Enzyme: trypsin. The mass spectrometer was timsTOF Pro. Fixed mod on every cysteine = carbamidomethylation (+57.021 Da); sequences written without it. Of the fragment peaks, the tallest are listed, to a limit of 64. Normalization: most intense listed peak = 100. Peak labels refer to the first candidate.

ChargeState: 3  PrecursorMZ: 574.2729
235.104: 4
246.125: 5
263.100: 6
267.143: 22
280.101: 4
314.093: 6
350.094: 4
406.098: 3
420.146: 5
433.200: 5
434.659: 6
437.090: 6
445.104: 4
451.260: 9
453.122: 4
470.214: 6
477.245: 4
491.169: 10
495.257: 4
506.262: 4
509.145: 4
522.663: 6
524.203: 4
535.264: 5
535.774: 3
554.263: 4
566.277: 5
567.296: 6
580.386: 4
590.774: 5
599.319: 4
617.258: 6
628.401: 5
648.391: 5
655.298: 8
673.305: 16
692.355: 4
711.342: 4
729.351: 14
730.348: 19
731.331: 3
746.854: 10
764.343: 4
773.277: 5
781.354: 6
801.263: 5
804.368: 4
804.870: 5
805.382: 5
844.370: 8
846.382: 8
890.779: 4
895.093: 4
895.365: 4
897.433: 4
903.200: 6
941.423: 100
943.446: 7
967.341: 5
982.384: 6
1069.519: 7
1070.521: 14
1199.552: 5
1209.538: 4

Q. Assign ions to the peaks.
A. 451.26 [y3+] | 491.17 [internal PDYD] | 535.26 [y8++] | 566.28 [y4+] | 590.77 [y9-H2O++] | 673.31 [y10++] | 711.34 [y5-H2O+] | 729.35 [y5+] | 746.85 [y11++] | 804.37 [y12++] | 804.87 [y12++ isotope] | 844.37 [y6+] | 941.42 [y7+] | 1069.52 [y8+]

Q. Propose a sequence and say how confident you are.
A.
#1 LDFFEKPDYDYLR: 0.99

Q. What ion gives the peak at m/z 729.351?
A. m/z 729.351: y5+, the last 5 residues (YDYLR), charge 1+.